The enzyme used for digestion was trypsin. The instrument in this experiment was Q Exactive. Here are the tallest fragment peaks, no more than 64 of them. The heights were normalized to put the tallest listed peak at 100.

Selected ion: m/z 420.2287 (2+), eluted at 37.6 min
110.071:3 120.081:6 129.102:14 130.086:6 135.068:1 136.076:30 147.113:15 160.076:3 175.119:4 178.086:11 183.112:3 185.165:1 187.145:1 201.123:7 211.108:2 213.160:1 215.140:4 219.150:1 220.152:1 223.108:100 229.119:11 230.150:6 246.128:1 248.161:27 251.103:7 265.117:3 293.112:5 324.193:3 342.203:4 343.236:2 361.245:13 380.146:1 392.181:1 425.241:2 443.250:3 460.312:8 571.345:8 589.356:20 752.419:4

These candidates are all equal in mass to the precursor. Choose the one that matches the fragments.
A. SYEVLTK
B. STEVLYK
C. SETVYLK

Option: A; peptide: SYEVLTK. b and y ions with a match: 8 for A, 2 for B and 2 for C.

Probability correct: 99%
Ion assignments: 147.11 is y1, 248.16 is y2, 361.25 is y3, 460.31 is y4, 589.36 is y5, 752.42 is y6, 251.10 is b2, 380.15 is b3, 129.10 is y1-H2O, 130.09 is y1-NH3, 230.15 is y2-H2O, 343.24 is y3-H2O, 571.35 is y5-H2O, 223.11 is a2, 185.17 is int. VL-CO, 187.15 is int. LT-CO, 201.12 is int. EV-CO, 211.11 is int. EV-H2O, 213.16 is int. VL, 215.14 is int. LT, 229.12 is int. EV, 265.12 is int. YE-CO, 293.11 is int. YE, 324.19 is int. EVL-H2O, 342.20 is int. EVL, 392.18 is int. YEV, 443.25 is int. EVLT, 136.08 is imm Y